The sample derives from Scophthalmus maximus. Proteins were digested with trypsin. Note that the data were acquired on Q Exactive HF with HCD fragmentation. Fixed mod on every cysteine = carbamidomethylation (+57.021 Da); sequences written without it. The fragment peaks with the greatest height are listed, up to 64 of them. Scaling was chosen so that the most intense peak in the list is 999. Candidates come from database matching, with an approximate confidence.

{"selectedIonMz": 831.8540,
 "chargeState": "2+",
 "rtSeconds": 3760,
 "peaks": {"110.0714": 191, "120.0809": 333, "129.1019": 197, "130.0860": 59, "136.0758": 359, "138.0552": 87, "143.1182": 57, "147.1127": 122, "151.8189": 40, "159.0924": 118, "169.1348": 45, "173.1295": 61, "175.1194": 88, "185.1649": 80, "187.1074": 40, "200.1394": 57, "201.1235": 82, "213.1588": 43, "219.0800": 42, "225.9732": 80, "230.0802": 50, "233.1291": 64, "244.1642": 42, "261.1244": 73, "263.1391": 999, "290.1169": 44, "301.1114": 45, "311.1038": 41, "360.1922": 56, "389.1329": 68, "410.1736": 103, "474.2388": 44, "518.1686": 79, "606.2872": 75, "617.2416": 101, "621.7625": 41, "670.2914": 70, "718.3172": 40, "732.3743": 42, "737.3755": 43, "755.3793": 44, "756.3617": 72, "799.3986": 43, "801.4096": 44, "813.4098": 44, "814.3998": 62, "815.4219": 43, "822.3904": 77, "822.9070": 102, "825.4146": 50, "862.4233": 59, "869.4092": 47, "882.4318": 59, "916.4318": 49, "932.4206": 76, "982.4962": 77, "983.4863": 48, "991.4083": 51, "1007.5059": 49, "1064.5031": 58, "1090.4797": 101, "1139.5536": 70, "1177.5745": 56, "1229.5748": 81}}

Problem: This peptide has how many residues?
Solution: The peptide is 14 residues long.

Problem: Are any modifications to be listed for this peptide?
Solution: Yes, the following: oxidation on M12.

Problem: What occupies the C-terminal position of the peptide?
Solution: F, that is, phenylalanine.

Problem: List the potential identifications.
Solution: DSGEEVNPYVYM[Oxidation]PF 99%

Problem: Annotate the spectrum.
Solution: immonium F at 120.0809, immonium Y at 136.0758, y2 at 263.1391, internal-PYV at 360.1922, b4 at 389.1329, y3 at 410.1736, internal-VNPY at 474.2388, b5 at 518.1686, b6 at 617.2416, internal-PYVYM[Oxidation] at 670.2914, y7 at 932.4206, b9 at 991.4083, b10 at 1090.4797

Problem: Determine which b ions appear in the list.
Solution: b4, b5, b6, b9 and b10.